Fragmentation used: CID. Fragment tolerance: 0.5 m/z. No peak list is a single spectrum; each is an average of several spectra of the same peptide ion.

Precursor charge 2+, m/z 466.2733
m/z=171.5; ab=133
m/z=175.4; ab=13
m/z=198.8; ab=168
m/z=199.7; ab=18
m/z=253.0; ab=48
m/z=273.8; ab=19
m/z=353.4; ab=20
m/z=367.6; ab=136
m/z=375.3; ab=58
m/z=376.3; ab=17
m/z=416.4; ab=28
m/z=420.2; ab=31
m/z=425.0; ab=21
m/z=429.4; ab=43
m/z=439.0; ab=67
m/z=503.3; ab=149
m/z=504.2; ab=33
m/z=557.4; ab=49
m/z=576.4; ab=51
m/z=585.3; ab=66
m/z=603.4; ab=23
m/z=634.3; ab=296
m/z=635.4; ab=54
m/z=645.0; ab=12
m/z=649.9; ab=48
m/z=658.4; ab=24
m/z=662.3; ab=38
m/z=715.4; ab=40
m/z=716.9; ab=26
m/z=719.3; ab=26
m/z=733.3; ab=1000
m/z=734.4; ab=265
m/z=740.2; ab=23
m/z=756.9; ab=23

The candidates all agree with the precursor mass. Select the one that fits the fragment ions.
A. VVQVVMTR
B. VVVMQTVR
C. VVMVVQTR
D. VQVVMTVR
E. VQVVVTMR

Option B, VVVMQTVR. In terms of matched b and y ions, the counts are 5 for A, 12 for B, 7 for C, 6 for D and 2 for E.

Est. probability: 0.99
Annotated peaks: 733.3 is y6; 634.3 is y5; 734.4 is y6 M+1; 503.3 is y4; 367.6 is y6^2+; 375.3 is y3; 635.4 is y5 M+1; 557.4 is b5; 429.4 is b4; 715.4 is y6-H2O; 504.2 is y4 M+1; 658.4 is b6; 376.3 is y3 M+1